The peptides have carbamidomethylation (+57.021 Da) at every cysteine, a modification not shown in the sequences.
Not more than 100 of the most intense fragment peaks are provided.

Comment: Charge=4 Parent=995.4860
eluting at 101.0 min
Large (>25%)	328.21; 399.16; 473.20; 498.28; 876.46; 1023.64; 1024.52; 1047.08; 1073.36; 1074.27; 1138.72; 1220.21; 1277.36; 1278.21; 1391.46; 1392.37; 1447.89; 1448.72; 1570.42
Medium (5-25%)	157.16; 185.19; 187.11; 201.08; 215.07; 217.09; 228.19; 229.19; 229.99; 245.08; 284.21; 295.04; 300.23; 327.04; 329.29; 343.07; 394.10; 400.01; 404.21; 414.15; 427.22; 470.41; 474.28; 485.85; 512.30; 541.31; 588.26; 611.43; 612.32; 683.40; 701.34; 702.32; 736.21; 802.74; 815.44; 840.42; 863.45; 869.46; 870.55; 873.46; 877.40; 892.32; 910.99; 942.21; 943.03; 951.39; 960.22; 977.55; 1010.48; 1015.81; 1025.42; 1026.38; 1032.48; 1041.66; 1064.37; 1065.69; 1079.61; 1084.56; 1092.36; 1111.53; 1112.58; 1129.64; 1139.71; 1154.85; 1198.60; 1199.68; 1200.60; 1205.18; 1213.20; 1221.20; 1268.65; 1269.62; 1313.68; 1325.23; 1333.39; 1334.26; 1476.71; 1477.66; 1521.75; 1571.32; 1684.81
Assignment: VDIVAINDPFIDLN(deam)YMVYMFQYDSTHGKFHGTVK
Confidence in the match: likely
Alternative assignments: VDIVAINDPFIDLNYMVYMFQYDSTHGKFHGTVK picked at isotope +1, long shot
A deamidated peptide is hard to tell from a heavier isotope of the unmodified one.
Observed mass: 3977.915 Da
Annotated peaks (best match): y(17) 2+ (1023.64); y(19) 2+ (1138.72); y(18) 2+ (1073.36); b(3) (328.21); b(23) 2+ or y(23) 2+ (1391.46); y(21) 2+ (1277.36); y(20) 2+ (1220.21); b(5) (498.28); y(26) 2+ (1570.42); y(15) 2+ (876.46); y(26) 3+ (1047.08); b(6) (611.43); y(22) 2+ (1334.26); b(4) (427.22); y(12) (1313.68); y(11) (1198.60); y(8) (873.46); y(2)-NH3 (229.19); b(2) (215.07); y(2)-H2O (228.19); y(5) (541.31); b(8) (840.42); y(11) M+1 (1199.68); y(13) (1476.71); y(25) 2+ (1521.75); a(3) (300.23); y(13) M+1 (1477.66); y(4) (404.21); y(10) (1111.53); y(9) (1010.48); b(6) M+1 (612.32); a(2) (187.11); b(10) (1084.56); y(28) 2+ (1684.81)

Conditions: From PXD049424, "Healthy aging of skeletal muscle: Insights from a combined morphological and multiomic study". Taxonomy: Homo sapiens. Recorded for this sample: material: skeletal muscle biopsy; clinical group: healthy (no neuromuscular disorder); extract: whole tissue protein lysate, tryptic digest. Protease used: trypsin. Instrument used: Orbitrap Fusion Lumos. Fragmentation used: HCD. Fragment tolerance: 0.5 m/z.